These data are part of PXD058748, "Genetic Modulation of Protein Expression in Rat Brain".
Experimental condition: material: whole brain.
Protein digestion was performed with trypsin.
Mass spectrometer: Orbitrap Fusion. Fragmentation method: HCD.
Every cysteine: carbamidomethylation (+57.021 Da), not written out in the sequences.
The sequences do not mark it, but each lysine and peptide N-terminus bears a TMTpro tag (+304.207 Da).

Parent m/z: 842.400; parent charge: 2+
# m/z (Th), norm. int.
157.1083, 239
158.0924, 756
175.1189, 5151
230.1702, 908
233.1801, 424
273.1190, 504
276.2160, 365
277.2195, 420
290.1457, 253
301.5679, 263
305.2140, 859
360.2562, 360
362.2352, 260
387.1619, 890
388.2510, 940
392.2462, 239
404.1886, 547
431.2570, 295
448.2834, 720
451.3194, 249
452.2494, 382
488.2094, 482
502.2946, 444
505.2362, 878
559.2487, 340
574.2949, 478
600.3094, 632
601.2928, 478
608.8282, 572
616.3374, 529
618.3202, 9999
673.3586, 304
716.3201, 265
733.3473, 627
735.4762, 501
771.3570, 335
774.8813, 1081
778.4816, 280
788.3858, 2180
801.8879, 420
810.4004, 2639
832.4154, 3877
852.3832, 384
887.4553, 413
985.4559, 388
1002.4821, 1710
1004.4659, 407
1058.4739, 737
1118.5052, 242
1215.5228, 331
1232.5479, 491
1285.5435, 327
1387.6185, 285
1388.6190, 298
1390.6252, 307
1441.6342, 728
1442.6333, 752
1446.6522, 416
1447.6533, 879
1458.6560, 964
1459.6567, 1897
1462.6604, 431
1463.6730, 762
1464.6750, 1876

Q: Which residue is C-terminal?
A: The residue is arginine (R).

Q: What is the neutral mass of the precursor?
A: Multiplying (m/z − 1.00728) by 2 gives a neutral mass of 1682.785 Da.

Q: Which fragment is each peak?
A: 175.1189 y1; 290.1457 y2; 404.1886 y3; 505.2362 y4; 618.3202 y5; 733.3473 y6; 832.4154 y7; 1004.4659 y9; 1118.5052 y10; 1232.5479 y11; 452.2494 b1; 852.3832 b5; 157.1083 y1-H2O; 158.0924 y1-NH3; 273.1190 y2-NH3; 387.1619 y3-NH3; 488.2094 y4-NH3; 600.3094 y5-H2O; 601.2928 y5-NH3; 716.3201 y6-NH3; 1215.5228 y11-NH3; 502.2946 b2-CH4SO; 616.3374 b3-CH4SO; 673.3586 b4-CH4SO; 788.3858 b5-CH4SO; 887.4553 b6-CH4SO; 1002.4821 b7-CH4SO; 810.4004 precursor-CH4SO²⁺; 305.2140 cleaved tag

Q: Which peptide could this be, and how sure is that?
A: M(ox)NNGDVDLTNDR
Est. probability: 99%